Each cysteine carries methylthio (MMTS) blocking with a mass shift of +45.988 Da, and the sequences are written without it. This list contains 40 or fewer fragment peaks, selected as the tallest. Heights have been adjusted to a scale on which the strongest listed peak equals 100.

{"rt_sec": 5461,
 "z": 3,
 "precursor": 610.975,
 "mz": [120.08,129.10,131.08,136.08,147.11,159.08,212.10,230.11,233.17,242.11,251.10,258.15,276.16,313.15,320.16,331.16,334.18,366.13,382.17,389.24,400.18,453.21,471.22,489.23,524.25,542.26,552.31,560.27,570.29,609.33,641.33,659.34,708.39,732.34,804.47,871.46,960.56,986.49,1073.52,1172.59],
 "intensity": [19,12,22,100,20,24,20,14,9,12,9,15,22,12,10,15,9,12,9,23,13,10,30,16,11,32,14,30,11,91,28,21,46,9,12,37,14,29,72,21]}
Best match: ASATSAAVVSDYVGYLEK (99%)
Modifications: none; Theoretical neutral mass: 1829.9047 Da; Matched intensity: 86%; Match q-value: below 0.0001; Observed mass: 1829.903 Da; Stretches of unproven order: A1-S2, S5-A6
Fragment matches:
136.08 imm. Y
609.33 y5
1073.52 y9
708.39 y6
871.46 y7
542.26 b7-H2O
560.27 b7
471.22 b6-H2O
986.49 y8
641.33 b8-H2O
159.08 b2
389.24 y3
131.08 a2
276.16 y2
1172.59 y10
659.34 b8
212.10 b3-H2O
147.11 y1
489.23 b6
258.15 y2-H2O
331.16 b4
552.31 y4
230.11 b3
400.18 b5-H2O
129.10 y1-H2O
313.15 b4-H2O
366.13 internal-SDY
320.16 internal-YVG
334.18 internal-GYL

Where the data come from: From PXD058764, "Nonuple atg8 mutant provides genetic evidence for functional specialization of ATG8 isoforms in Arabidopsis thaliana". The specimen is from Arabidopsis thaliana. Experimental condition: strain: Col-0; material: seedlings, 7-day-old; extract: streptavidin pull-down of biotinylated proteins, on-bead trypsin digest. Proteolysis was carried out with trypsin. The fragmentation method was HCD, and the measurements were made on Orbitrap Exploris 480.